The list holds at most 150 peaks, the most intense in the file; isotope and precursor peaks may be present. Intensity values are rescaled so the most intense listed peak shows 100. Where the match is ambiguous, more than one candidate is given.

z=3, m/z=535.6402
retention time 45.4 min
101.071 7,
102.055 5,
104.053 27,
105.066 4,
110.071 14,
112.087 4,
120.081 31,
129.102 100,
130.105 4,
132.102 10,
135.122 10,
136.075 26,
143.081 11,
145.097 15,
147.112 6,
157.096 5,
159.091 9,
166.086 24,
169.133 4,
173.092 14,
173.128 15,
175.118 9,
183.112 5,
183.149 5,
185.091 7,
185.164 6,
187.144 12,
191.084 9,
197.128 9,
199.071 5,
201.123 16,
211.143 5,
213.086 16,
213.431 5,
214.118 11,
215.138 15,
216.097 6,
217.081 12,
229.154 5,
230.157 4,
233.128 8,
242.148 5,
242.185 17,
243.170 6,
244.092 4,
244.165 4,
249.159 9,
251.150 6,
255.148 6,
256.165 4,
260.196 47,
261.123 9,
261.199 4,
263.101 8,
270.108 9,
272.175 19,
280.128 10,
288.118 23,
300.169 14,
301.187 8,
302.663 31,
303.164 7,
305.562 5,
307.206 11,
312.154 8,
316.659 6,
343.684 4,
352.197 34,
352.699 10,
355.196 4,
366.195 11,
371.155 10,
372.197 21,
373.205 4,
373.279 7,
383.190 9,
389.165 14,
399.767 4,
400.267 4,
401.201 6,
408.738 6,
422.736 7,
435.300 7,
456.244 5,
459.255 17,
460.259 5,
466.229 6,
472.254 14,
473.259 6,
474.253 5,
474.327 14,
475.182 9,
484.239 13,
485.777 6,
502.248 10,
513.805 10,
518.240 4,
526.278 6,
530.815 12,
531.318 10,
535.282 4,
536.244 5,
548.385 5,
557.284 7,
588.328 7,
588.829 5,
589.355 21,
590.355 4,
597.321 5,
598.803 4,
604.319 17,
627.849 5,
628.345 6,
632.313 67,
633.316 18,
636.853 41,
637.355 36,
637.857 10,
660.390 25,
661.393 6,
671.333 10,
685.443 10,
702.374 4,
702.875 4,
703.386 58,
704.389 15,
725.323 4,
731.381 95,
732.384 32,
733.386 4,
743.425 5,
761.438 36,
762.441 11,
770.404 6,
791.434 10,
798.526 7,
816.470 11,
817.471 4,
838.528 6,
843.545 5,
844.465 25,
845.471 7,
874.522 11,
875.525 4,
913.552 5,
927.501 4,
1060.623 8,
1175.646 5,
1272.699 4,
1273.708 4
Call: SQRPYVLTADTLKL 0.99
Elemental formula: C72H121N19O22 | Intensity explained: 41% | Cleavages seen: 11 of 13 | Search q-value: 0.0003 | Taxon: Mus musculus | Order not fixed by the main ion series: S1-Q2, P4-Y5
Peak identities: 132.102 -> y1+, 260.196 -> y2+, 373.279 -> y3+, 187.144 -> y3++, 474.327 -> y4+, 589.355 -> y5+, 660.390 -> y6+, 761.438 -> y7+, 874.522 -> y8+, 216.097 -> b2+, 372.197 -> b3+, 632.313 -> b5+, 316.659 -> b5++, 731.381 -> b6+, 366.195 -> b6++, 844.465 -> b7+, 422.736 -> b7++, 242.185 -> y2-H2O+, 243.170 -> y2-NH3+, 229.154 -> y4-NH3++, 743.425 -> y7-H2O+, 199.071 -> b2-NH3+, 927.501 -> b8-H2O+, 557.284 -> b10-H2O++, 604.319 -> a5+, 703.386 -> a6+, 816.470 -> a7+, 270.108 -> int TAD-H2O, 288.118 -> int TAD, 389.165 -> int TADT, 401.201 -> int LTAD, 101.071 -> imm(Q), 112.087 -> imm(R-NH3), 136.075 -> imm(Y), 261.199 -> y2+ isotope, 590.355 -> y5+ isotope, 633.316 -> b5+ isotope, 661.393 -> y6+ isotope, 704.389 -> a6+ isotope, 732.384 -> b6+ isotope, 733.386 -> b6+ 2nd isotope, 762.441 -> y7+ isotope, 817.471 -> a7+ isotope, 845.471 -> b7+ isotope, 875.525 -> y8+ isotope

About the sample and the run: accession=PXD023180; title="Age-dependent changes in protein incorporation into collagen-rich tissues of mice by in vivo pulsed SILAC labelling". The sample was obtained from Mus musculus. Digestion: trypsin. Fragmentation by HCD.